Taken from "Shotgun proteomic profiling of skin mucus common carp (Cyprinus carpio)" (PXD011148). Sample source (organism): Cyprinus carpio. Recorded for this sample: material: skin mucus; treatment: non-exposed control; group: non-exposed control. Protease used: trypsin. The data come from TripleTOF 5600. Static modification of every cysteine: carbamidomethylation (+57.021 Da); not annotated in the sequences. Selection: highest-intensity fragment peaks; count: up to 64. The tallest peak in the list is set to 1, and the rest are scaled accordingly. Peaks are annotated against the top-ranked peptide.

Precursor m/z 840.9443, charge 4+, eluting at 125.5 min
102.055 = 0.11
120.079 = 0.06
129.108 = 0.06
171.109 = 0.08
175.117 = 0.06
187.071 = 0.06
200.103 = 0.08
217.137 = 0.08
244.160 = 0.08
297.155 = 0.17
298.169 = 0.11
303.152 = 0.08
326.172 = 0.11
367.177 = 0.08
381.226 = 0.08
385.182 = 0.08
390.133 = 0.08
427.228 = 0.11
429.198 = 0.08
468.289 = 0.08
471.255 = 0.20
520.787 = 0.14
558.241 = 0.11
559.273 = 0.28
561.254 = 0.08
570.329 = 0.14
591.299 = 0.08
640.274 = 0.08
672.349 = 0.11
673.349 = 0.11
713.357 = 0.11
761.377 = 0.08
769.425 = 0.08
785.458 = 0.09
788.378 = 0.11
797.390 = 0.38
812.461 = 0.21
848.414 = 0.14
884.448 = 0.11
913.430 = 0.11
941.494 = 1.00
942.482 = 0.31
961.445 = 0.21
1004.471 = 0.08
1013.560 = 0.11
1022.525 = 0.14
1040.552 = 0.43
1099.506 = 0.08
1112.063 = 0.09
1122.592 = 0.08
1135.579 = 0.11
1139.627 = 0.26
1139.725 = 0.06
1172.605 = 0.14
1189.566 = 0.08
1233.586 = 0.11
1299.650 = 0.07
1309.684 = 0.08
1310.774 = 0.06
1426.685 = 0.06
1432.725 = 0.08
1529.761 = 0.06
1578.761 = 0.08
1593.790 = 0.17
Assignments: {"559.273": "y5", "672.349": "y6 +L", "713.357": "y12^2+", "1593.790": "y14 +PA", "797.390": "y14^2+", "913.430": "y16^2+ +MT", "570.329": "b6", "812.461": "b8 +LE", "941.494": "b9 +E", "471.255": "b9^2+", "1040.552": "b10 +V", "520.787": "b10^2+", "1139.627": "b11 +V", "1432.725": "y13-CH4SO", "788.378": "y14-H2O^2+", "961.445": "y17-NH3^2+", "1122.592": "b11-NH3", "187.071": "int. GE", "200.103": "int. AQ", "297.155": "int. PAQ", "429.198": "int. GELE", "102.055": "Imm-E", "120.079": "Imm-F"}
First choice: AALKGELEEVVLGLLMTPAQYDSFLLHGAM(+15.99)K, probability 90%
Error: -0.8 ppm | Intensity explained: 54% | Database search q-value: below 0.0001 | Source protein: Annexin (LOC109083873, A0A8C2IZC4) | Neutral mass: 3359.748 Da